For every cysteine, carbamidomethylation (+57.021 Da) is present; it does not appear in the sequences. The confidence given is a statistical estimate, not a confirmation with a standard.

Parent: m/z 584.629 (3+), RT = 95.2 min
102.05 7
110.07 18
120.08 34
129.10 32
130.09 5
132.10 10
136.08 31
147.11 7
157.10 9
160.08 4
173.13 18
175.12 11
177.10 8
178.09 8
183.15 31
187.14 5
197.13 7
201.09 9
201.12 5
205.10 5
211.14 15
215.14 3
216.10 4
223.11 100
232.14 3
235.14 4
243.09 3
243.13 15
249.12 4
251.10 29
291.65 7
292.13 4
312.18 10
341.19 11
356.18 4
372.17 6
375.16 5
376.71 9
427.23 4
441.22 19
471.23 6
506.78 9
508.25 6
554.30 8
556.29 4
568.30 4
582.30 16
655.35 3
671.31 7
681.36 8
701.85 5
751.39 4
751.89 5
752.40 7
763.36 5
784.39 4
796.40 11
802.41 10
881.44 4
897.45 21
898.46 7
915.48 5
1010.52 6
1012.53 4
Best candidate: SYVGFSTITNQIEHR
Assignment confidence: high
Modifications: none
Elemental formula: C77H118N22O25
Calculated monoisotopic mass: 1750.8638 Da
Explained intensity: 57%
Neutral mass: 1750.865 Da
Stretches of unproven order: S1-Y2, G4-S6, T7-I8, N10-Q11, I12-E13
Assigned peaks:
175.12  y1
312.18  y2
554.30  y4
796.40  y6
897.45  y7
556.29  y9^2
701.85  y12^2
751.39  y13^2
251.10  b2
223.11  a2
129.10  int(VG-CO)
157.10  int(VG)
177.10  int(GF-CO)
187.14  int(TI-CO)
197.13  int(TI-H2O)
205.10  int(GF)
215.14  int(TI)
216.10  int(TN)
243.13  int(IE)
292.13  int(GFS)
508.25  int(QIEH)
102.05  immonium E
110.07  immonium H
120.08  immonium F
136.08  immonium Y
751.89  y13^2 13C

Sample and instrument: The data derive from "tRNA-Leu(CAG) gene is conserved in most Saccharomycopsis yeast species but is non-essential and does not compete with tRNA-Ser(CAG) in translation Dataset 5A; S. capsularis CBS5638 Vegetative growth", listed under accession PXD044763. The sample was obtained from Saccharomycopsis capsularis. Sample details: strain: CBS5638; material: cells; time: 3 days (vegetative growth); medium: YPD agar. The enzyme used for digestion was trypsin. Spectra from Q Exactive, fragmentation method HCD.